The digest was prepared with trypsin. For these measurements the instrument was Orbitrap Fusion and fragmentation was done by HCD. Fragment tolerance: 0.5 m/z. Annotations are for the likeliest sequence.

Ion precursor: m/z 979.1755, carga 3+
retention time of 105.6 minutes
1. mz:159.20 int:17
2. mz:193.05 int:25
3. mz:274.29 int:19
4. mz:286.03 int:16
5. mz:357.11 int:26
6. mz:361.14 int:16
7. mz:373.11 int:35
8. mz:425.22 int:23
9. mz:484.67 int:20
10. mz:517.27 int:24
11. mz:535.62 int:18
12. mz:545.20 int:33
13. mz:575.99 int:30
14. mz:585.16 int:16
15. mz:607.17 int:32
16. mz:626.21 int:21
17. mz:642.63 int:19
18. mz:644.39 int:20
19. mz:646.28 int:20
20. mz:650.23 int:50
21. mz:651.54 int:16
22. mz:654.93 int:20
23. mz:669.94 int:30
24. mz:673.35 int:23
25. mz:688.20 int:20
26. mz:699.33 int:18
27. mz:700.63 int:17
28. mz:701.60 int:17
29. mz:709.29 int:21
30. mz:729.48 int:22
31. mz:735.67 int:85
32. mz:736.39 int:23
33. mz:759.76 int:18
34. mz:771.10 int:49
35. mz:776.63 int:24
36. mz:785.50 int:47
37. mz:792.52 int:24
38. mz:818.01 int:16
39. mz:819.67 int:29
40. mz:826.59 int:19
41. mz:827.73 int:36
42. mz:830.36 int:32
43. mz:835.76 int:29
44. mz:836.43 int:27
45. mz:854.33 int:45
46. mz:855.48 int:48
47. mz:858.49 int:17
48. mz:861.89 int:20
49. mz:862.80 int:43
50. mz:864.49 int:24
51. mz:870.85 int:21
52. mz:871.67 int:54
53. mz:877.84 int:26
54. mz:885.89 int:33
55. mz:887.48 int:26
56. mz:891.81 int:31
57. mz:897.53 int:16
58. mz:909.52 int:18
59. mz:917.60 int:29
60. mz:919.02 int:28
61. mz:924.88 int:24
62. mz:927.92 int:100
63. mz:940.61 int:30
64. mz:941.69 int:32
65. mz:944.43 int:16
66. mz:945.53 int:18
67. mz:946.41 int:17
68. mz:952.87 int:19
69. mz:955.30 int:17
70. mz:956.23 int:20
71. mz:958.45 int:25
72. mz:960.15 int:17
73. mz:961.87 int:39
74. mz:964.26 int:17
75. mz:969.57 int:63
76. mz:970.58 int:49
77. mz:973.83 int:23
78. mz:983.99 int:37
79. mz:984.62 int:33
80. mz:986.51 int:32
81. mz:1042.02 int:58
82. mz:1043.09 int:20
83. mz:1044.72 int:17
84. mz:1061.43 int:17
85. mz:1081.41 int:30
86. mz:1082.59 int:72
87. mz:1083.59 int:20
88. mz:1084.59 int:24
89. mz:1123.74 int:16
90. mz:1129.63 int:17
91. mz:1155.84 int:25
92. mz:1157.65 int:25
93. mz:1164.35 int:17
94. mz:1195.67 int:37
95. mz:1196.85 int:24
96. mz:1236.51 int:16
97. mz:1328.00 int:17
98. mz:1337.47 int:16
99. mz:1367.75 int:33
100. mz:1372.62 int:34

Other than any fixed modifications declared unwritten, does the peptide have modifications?
No, none to report.

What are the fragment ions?
mz,ion
193.05,y2 +SS
650.23,y6
854.33,y8 +GF
1082.59,y10 +LD
1195.67,y11 +L
1367.75,y13 +TA
357.11,b3 +KID
545.20,b5 +GM
673.35,b6 +K
735.67,b14^2
927.92,b18^2
983.99,b19^2 +L
1042.02,b20^2 +D
891.81,b25^3
1372.62,b26^2 +A
944.43,b27^3 +S
836.43,y8-18
1328.00,b25-18^2
870.85,y17^2 or b17^2
969.57,y9 or y19^2

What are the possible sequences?
KIDGMKPIDVVTGDVTALLDGFRETASS
Est. probability: 99%
Other contenders: none

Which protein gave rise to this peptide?
Adenylate kinase (adk, A9W4R9), residues 173 to 200.

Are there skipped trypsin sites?
Yes, 2; the enzyme did not cut after K1 and R23.

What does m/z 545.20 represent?
What appears at m/z 545.20 is b5, namely the first 5 residues (KIDGM), charge 1+.